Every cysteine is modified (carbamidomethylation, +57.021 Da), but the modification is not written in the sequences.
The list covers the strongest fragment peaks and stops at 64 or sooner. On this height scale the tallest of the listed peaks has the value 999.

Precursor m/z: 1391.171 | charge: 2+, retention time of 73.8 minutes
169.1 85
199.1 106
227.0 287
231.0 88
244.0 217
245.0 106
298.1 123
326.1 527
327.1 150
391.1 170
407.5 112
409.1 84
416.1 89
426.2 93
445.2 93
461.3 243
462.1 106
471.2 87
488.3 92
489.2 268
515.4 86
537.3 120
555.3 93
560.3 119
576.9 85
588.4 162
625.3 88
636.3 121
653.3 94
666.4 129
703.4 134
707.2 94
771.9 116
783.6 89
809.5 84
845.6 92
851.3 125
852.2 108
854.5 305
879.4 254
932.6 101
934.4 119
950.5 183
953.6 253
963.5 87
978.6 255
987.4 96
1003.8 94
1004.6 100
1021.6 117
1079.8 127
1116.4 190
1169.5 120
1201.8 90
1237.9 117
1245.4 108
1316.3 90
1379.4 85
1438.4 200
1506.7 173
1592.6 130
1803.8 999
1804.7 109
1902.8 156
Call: DQFPEVYVPTVFENYVADIEVDGK[+8.0142]
Certainty: 99%
PTMs: a heavy SILAC label on K24
Theoretical neutral mass: 2780.3312 Da
Explained intensity: 45%
Backbone bonds with an ion: 12 of 23
Protein: Transforming protein RhoA (RHOA, P61586)
Measured neutral mass: 2780.327 Da
Stretches of unproven order: D1-Q2, E5-Y7, P9-V11, F12-N14, D18-I19, V21-K24
Ion assignments:
169.1 85 (?)
199.1 106 (?)
227.0 287 (b2-NH3)
231.0 88 (?)
244.0 217 (b2)
245.0 106 (?)
298.1 123 (?)
326.1 527 (?)
327.1 150 (?)
391.1 170 (b3)
407.5 112 (?)
409.1 84 (y4-NH3)
416.1 89 (?)
426.2 93 (y4)
445.2 93 (?)
461.3 243 (?)
462.1 106 (?)
471.2 87 (b4-NH3)
488.3 92 (b4)
489.2 268 (?)
515.4 86 (?)
537.3 120 (y5-H2O)
555.3 93 (y5)
560.3 119 (?)
576.9 85 (?)
588.4 162 (?)
625.3 88 (?)
636.3 121 (?)
653.3 94 (?)
666.4 129 (?)
703.4 134 (?)
707.2 94 (?)
771.9 116 (?)
783.6 89 (y7)
809.5 84 (?)
845.6 92 (?)
851.3 125 (a7)
852.2 108 (?)
854.5 305 (y8)
879.4 254 (b7)
932.6 101 (?)
934.4 119 (?)
950.5 183 (a8)
953.6 253 (y9)
963.5 87 (?)
978.6 255 (b8)
987.4 96 (?)
1003.8 94 (?)
1004.6 100 (?)
1021.6 117 (?)
1079.8 127 (?)
1116.4 190 (y10)
1169.5 120 (?)
1201.8 90 (?)
1237.9 117 (?)
1245.4 108 (?)
1316.3 90 (?)
1379.4 85 (?)
1438.4 200 (?)
1506.7 173 (y13)
1592.6 130 (?)
1803.8 999 (y16)
1804.7 109 (y16 M+1)
1902.8 156 (y17)

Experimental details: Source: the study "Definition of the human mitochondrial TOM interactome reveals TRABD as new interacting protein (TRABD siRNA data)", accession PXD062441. The sample was obtained from Homo sapiens. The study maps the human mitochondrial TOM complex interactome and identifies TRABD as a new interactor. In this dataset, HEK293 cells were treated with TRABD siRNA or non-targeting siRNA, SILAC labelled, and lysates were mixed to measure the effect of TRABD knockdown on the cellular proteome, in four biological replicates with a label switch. Sample details: strain: HEK293 Flp-In T-REx; material: whole cell lysate; medium: SILAC DMEM high glucose with 10% dialyzed FBS; time: 72 h after siRNA transfection; silac mix: TRABD siRNA versus non-targeting siRNA. Protein cleavage by trypsin. The mass spectrometer used was Orbitrap Ascend, with HCD as the fragmentation method. The fragment scans are low resolution (about ±0.5 m/z).